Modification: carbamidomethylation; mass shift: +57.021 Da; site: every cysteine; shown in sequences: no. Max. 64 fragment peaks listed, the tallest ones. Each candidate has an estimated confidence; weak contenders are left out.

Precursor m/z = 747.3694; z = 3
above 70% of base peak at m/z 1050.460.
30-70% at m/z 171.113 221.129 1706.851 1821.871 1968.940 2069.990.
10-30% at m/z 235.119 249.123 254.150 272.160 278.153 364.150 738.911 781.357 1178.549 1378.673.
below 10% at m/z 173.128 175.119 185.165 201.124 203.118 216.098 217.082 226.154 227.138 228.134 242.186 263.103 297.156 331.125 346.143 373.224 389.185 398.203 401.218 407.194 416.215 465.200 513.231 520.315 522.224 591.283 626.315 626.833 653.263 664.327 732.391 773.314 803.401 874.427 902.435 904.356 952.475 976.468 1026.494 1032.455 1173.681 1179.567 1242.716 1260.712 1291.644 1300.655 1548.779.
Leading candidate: AVTFDTGGISLKPGDKMDEMK (0.99)
PTMs: none; Monoisotopic mass: 2239.0865 Da; Precursor mass error: -0.0 ppm; Share of listed intensity explained: 85%; Backbone bonds with an ion: 15 of 20; Protein: Probable cytosol aminopeptidase (pepA, A0A060HHF3); Protein positions: 262-282; Species: Nitrososphaera viennensis
Peaks accounted for: {"b2": 171.113, "int VT-CO": 173.128, "int VT": 201.124, "int TGG": 216.098, "int DT": 217.082, "int TF-CO": 221.129, "int KP": 226.154, "int GGI": 228.134, "int LK": 242.186, "int TF": 249.123, "b3-H2O": 254.150, "int FD": 263.103, "b3": 272.160, "y2": 278.153, "int DTGG": 331.125, "int TFD": 364.150, "y3-H2O": 389.185, "int KPGD": 398.203, "b4-H2O": 401.218, "y3": 407.194, "int TFDT": 465.200, "y4": 522.224, "y5": 653.263, "y6": 781.357, "y15²⁺": 803.401, "y17-H2O²⁺": 902.435, "y18-NH3²⁺": 976.468, "y19-H2O²⁺": 1026.494, "y9-H2O": 1032.455, "y9": 1050.460, "y10": 1178.549, "y11": 1291.644, "y12": 1378.673, "y14": 1548.779, "y16": 1706.851, "y17": 1821.871, "y18": 1968.940, "y19": 2069.990}

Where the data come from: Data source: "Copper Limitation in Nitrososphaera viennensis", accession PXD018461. Sample organism: Nitrososphaera viennensis EN76. Sample details: strain: EN76; material: cells; treatment: copper limitation (TETA chelator); time: 13 days; extract: TRIzol protein extract. Digestion protease: trypsin. Acquisition instrument: Q Exactive Plus. Fragment m/z values are singly charged equivalents where a charge could be assigned, and as recorded otherwise.